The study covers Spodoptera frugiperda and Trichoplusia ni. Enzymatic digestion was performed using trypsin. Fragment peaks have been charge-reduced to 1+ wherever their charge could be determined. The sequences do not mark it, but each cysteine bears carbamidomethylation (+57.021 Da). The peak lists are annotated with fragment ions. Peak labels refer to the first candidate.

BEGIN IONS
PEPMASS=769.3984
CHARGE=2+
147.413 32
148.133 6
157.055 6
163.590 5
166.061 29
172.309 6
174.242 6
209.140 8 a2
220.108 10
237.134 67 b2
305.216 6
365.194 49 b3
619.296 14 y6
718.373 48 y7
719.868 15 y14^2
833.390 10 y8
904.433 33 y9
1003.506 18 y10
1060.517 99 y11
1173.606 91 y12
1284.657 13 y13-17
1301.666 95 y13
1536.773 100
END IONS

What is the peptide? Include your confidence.
1. VHQLGVADVGGGCLR	confident

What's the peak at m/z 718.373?
The annotation at m/z 718.373 is y7, which stands for the last 7 residues (VGGGCLR), charge 1+.